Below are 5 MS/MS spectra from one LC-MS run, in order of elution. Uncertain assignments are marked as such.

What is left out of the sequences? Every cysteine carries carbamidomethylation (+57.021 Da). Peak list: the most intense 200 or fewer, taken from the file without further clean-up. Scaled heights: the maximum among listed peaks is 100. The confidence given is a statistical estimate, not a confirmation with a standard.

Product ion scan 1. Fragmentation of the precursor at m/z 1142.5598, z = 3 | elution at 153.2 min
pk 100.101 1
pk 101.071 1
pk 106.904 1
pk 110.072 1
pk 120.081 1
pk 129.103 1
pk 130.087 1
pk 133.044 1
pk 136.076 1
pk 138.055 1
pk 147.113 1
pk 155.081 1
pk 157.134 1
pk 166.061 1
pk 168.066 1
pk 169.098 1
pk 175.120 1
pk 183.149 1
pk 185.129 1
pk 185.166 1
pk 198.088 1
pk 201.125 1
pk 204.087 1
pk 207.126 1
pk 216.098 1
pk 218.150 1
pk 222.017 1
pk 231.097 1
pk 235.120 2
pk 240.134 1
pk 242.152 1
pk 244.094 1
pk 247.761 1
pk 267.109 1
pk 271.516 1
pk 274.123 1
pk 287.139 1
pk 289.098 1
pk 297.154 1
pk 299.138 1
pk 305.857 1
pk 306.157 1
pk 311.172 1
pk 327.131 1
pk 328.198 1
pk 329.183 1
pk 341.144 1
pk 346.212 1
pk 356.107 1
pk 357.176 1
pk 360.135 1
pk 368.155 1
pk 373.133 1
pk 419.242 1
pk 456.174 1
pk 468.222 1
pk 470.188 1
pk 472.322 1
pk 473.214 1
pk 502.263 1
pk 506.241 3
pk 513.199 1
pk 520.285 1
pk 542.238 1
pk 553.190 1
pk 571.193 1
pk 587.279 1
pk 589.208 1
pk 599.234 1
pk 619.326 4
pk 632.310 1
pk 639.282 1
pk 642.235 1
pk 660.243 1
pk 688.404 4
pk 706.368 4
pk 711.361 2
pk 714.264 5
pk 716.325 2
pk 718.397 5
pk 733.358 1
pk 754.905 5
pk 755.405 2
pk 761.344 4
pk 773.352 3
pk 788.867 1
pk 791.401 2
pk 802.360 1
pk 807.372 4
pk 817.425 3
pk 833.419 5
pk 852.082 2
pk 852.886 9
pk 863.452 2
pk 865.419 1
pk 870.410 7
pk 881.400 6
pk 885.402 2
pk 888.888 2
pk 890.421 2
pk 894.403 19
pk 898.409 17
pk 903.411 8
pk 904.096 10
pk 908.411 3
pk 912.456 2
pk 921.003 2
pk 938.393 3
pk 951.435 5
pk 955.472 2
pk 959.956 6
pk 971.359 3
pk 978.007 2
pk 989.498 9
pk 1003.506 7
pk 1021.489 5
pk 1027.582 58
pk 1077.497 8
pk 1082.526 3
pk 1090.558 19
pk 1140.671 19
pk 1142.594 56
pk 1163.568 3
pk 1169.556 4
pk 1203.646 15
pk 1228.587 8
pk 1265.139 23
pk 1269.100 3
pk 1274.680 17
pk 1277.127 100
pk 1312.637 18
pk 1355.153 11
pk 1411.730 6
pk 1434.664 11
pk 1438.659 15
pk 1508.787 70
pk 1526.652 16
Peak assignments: 175.120 is y1 | 472.322 is y4 | 688.404 is y6 | 1027.582 is y9 | 1140.671 is y10 | 978.007 is y17++ | 1228.587 is y22++ | 1277.127 is y23++ | 1312.637 is y24++ | 1434.664 is y26++ | 754.905 is y13-NH3++ | 951.435 is b10-H2O | 185.166 is a2 | 198.088 is internal-GGT-H2O | 216.098 is internal-GGT | 244.094 is internal-GGE | 341.144 is internal-DAPG | 373.133 is internal-EDQ | 470.188 is internal-PGGEE | 599.234 is internal-PGGEEE | 101.071 is immonium Q | 755.405 is y13-NH3++ 13C
Matches:
- LVGGTEEDAPGGEEEDQEGQEKLPLESEALLR as its M+1 isotope 0.90

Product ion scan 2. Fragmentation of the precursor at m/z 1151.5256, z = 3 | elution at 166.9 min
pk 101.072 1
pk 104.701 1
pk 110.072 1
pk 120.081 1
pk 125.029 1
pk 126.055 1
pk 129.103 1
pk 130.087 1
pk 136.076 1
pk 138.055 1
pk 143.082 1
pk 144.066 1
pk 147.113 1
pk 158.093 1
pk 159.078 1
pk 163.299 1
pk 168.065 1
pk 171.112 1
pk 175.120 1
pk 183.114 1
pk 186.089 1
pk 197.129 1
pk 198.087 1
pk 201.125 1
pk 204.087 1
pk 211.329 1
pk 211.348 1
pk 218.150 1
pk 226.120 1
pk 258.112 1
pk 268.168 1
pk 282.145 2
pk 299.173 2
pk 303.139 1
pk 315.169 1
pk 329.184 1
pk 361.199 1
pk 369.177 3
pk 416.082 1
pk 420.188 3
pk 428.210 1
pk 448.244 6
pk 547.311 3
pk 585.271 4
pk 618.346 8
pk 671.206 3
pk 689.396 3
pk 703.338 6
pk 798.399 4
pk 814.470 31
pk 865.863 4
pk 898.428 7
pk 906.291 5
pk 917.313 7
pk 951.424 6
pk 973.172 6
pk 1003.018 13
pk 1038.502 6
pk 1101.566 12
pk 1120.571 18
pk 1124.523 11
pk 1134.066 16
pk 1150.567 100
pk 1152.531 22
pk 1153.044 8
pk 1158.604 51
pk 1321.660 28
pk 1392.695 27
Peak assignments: 147.113 is y1 | 218.150 is y2 | 448.244 is y4 | 547.311 is y5 | 618.346 is y6 | 814.470 is y8 | 1101.566 is y11 | 1158.604 is y12 | 1321.660 is y13 | 1392.695 is y14 | 186.089 is b2 | 299.173 is b3 | 129.103 is y1-H2O | 130.087 is y1-NH3 | 201.125 is y2-NH3 | 329.184 is y3-H2O | 282.145 is b3-NH3 | 369.177 is b4-NH3 | 703.338 is b7-H2O | 865.863 is b16-H2O++ | 101.072 is a1 | 158.093 is a2 | 159.078 is internal-GT | 171.112 is internal-GL | 197.129 is internal-PV | 268.168 is internal-PVA | 110.072 is immonium H | 120.081 is immonium F | 136.076 is immonium Y
Matches:
- QGLSSFTIQDGSHCN[+0.9840]DFYAYGGTEPVAVTEAK as its M+2 isotope 0.55
- QGLSSFTIQDGSHCNDFYAYGGTEPVAVTEAK as its M+3 isotope 0.25
- QGLSSFTIQ[+0.9840]DGSHCNDFYAYGGTEPVAVTEAK as its M+2 isotope 0.10

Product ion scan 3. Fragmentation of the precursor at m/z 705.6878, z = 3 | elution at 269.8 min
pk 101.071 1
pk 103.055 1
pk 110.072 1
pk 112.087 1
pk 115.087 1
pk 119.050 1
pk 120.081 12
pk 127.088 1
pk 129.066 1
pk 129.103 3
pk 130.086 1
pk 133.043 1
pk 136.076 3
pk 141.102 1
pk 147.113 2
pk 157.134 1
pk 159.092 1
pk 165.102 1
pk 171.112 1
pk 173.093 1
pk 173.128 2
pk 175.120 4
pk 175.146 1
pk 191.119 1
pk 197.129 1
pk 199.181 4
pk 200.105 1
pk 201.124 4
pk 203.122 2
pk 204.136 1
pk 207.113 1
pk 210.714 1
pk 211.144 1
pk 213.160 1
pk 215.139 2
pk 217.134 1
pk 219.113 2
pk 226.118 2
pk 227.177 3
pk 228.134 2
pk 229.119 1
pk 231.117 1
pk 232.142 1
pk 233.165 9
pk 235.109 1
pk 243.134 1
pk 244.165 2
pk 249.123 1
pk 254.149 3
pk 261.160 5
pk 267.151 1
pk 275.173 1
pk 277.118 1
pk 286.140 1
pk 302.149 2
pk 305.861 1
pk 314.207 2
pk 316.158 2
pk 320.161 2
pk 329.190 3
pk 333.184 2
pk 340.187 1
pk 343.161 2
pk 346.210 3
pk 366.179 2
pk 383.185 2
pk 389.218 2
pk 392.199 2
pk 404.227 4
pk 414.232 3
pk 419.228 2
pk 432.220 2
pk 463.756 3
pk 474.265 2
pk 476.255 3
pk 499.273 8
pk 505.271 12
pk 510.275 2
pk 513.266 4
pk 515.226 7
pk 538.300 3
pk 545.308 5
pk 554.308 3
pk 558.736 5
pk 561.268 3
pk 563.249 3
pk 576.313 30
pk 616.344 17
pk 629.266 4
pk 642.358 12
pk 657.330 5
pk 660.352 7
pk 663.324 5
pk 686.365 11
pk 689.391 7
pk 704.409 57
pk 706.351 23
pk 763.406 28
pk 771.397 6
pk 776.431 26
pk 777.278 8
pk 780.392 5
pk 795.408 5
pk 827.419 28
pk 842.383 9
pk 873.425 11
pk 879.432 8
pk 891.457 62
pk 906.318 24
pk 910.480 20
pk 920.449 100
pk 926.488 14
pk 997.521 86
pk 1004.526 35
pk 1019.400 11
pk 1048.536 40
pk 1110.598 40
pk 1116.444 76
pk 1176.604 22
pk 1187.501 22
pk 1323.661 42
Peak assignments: 147.113 is y1 | 275.173 is y3 | 346.210 is y4 | 474.265 is y5 | 545.308 is y6 | 616.344 is y7 | 763.406 is y8 | 910.480 is y9 | 997.521 is y10 | 1110.598 is y11 | 201.124 is b2 | 129.103 is y1-H2O | 130.086 is y1-NH3 | 173.128 is a2 | 320.161 is a3 | 200.105 is internal-AGA | 228.134 is internal-VGA | 314.207 is internal-ILS | 343.161 is internal-DVGA | 101.071 is immonium Q | 120.081 is immonium F
Matches:
- TVM[+15.9949]DVGAGSGILSFFAAQAGAK as its M+1 isotope 0.90

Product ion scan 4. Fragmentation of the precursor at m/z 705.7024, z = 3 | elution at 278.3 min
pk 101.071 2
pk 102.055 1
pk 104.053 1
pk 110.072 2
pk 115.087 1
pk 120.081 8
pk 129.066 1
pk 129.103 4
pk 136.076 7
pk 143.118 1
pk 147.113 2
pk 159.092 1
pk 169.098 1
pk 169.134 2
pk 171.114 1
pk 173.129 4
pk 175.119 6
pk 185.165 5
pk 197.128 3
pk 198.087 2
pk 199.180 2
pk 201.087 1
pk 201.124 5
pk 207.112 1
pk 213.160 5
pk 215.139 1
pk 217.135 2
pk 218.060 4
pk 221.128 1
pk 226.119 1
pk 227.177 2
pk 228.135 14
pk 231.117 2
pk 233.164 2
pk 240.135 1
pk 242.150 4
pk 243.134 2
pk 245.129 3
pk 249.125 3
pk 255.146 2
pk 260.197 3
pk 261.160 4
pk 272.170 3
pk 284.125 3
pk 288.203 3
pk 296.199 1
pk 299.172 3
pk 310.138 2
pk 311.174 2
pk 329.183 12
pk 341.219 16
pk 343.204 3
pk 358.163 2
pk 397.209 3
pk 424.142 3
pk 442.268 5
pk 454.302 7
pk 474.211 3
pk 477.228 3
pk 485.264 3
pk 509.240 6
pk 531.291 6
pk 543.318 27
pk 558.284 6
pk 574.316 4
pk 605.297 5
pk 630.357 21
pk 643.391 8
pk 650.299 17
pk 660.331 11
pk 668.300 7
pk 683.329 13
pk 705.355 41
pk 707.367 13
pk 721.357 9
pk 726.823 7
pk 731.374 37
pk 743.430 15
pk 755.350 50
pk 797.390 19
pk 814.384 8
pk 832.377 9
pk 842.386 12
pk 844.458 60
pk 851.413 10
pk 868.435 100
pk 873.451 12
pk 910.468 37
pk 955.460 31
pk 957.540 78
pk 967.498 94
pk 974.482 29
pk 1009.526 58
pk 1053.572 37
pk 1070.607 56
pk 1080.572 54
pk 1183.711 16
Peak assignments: 175.119 is y1 | 272.170 is y2 | 343.204 is y3 | 442.268 is y4 | 543.318 is y5 | 630.357 is y6 | 743.430 is y7 | 1053.572 is y9 | 832.377 is b8 | 255.146 is y2-NH3 | 101.071 is immonium Q | 102.055 is immonium E | 120.081 is immonium F | 136.076 is immonium Y
Matches:
- GDSELKDSVQYFLSTVAPR as its M+3 isotope 0.45

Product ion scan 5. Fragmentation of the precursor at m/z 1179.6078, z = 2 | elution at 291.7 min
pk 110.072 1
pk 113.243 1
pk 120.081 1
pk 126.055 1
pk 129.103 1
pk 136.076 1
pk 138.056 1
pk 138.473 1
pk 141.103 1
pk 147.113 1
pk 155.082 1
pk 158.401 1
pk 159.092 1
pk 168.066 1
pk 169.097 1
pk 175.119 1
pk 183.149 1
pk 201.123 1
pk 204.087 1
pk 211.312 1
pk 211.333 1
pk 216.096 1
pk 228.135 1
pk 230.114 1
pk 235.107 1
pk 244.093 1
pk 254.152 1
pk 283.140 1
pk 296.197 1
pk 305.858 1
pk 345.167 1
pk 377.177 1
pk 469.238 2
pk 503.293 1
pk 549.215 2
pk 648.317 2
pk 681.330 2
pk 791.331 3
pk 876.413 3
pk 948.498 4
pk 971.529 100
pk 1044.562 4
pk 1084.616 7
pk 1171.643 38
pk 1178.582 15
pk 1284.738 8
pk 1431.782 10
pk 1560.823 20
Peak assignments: 175.119 is y1 | 503.293 is y4 | 971.529 is y9 | 1084.616 is y10 | 1171.643 is y11 | 1284.738 is y12 | 1431.782 is y13 | 1560.823 is y14 | 235.107 is b2 | 155.082 is internal-PG | 201.123 is internal-LS | 216.096 is internal-SQ | 228.135 is internal-QV | 230.114 is internal-TQ | 469.238 is internal-PGSQV | 120.081 is immonium F | 136.076 is immonium Y | 159.092 is immonium W
Matches:
- AYWTQFEFLSIPGSQVSLQR as its M+1 isotope 0.90

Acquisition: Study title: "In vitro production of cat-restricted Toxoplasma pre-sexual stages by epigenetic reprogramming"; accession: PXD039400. Species listed for the study: Homo sapiens and Toxoplasma gondii RH. The sample: strain: RH AP2XII-1 mAID / AP2XI-2 mAID; material: infected human foreskin fibroblast cells; genotype: AP2XII-1 and AP2XI-2 conditional double knockdown (auxin-inducible degron); treatment: indole-3-acetic acid (AP2 depletion); time: 48 h; medium: DMEM with 10% fetal bovine serum. Proteins were cut into peptides with trypsin. Spectra were acquired on Q Exactive HF.